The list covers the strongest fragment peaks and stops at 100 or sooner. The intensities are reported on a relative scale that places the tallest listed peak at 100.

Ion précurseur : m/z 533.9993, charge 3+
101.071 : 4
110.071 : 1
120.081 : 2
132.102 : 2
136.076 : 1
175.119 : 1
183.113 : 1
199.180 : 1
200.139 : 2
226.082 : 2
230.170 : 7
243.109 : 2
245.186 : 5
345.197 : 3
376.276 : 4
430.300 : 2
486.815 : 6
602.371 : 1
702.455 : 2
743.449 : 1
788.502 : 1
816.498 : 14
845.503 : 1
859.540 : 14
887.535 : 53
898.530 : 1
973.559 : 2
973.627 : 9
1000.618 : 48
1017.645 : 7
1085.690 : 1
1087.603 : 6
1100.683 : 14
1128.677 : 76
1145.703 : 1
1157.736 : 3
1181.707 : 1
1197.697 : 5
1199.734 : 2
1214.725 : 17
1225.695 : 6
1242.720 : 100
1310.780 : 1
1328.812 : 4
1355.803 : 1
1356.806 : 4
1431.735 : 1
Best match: [TMT6plex]-DK[TMT6plex]NALQNIIL (almost certain, 99%)
Modifications: a TMT 6/10/11-plex tag on the N-terminus and a TMT 6/10/11-plex tag on K2
Molecular formula: C66[13C]8H128N16[15N]2O20
Monoisotopic mass: 1598.9761 Da
Precursor mass error: -0.0 ppm
Source protein: Periostin (POSTN, Q15063)
Measured neutral mass: 1598.976 Da
Specificity: one end was not made by the enzyme
Labelled peaks:
* 132.102 = y1
* 245.186 = y2
* 898.530 = y8
* 345.197 = b1
* 702.455 = b2
* 816.498 = b3
* 887.535 = b4
* 1000.618 = b5
* 1128.677 = b6
* 1242.720 = b7
* 1355.803 = b8
* 1225.695 = b7-NH3
* 788.502 = a3
* 859.540 = a4
* 1100.683 = a6
* 1214.725 = a7
* 243.109 = internal-QN
* 101.071 = immonium Q
* 230.170 = whole tag

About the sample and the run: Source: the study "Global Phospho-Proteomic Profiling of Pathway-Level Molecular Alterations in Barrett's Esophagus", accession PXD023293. Sample source (organism): Homo sapiens. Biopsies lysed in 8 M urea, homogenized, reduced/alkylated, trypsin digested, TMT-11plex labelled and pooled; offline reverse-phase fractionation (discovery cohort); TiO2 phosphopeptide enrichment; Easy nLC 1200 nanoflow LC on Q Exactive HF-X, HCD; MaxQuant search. Sample conditions: material: esophageal biopsy; multiplexed: Barrett's esophagus, paired adjacent normal and non-Barrett's control biopsies. Proteins were digested with trypsin. The mass spectrometer used for acquisition was Q Exactive HF-X. Fragments with a clear isotope pattern were recalculated as singly charged ions.